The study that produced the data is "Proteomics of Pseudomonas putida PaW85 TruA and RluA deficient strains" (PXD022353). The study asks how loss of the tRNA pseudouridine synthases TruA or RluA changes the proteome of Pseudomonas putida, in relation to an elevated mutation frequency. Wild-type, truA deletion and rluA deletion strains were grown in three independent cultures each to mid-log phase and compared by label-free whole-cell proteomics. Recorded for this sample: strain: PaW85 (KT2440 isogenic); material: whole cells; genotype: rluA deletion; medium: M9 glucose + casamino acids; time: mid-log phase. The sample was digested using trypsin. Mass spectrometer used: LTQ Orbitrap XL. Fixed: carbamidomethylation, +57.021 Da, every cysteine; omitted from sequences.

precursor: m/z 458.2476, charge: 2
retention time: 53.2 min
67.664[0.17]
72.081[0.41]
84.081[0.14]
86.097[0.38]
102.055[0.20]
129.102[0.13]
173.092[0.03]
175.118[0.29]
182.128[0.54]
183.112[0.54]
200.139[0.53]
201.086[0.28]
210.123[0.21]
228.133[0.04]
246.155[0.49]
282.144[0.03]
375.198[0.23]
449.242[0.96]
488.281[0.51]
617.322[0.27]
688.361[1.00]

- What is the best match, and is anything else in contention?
  QVAELEAR (99%)

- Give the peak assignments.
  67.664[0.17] [?]
72.081[0.41] [Imm-V]
84.081[0.14] [?]
86.097[0.38] [Imm-L/I]
102.055[0.20] [Imm-E]
129.102[0.13] [?]
173.092[0.03] [AE-CO internal]
175.118[0.29] [y1]
182.128[0.54] [?]
183.112[0.54] [?]
200.139[0.53] [a2]
201.086[0.28] [AE internal]
210.123[0.21] [b2-H2O]
228.133[0.04] [b2]
246.155[0.49] [y2]
282.144[0.03] [b3-NH3]
375.198[0.23] [y3]
449.242[0.96] [precursor-H2O++]
488.281[0.51] [y4]
617.322[0.27] [y5]
688.361[1.00] [y6]